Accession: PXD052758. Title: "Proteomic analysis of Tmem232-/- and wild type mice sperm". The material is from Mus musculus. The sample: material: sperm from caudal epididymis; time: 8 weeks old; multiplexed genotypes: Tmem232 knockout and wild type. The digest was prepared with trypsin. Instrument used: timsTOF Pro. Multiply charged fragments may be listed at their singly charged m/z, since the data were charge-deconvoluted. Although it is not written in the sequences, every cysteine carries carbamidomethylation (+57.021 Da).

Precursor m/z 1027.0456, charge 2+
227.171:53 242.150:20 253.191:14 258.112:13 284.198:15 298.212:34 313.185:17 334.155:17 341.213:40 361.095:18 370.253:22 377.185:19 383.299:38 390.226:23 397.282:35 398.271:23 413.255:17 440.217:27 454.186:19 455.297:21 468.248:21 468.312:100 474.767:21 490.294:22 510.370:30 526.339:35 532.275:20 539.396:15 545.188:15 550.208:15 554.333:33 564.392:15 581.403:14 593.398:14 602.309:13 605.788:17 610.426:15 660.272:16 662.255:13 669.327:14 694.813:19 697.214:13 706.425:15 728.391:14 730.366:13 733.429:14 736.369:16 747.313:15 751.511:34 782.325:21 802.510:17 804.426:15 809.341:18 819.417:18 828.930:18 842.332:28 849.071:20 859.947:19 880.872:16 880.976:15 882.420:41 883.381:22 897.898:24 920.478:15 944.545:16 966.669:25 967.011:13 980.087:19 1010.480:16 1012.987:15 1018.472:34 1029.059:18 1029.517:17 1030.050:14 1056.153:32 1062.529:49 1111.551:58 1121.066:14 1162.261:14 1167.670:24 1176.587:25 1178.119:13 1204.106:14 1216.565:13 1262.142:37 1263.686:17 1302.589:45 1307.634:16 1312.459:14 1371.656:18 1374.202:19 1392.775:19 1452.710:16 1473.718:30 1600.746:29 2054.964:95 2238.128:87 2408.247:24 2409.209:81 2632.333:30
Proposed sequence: LLAIVAGLYEQEQYSDLK
Chance of being right: 0.90
Modifications: none
Formula: C94H149N21O30
Share of listed intensity explained: 11%
Cleavages seen: 7 of 17
From protein: Rabankyrin-5 (Ankfy1, Q810B6)
Location: 54-71
Neutral mass: 2052.077 Da
Stretches of unproven order: I4-V5, G7-L8, Y9-E10, E12-K18
Peaks accounted for:
227.171  b2
298.212  b3
510.370  b5
581.403  b6
751.511  b8
882.420  y7
1010.480  y8
1302.589  y10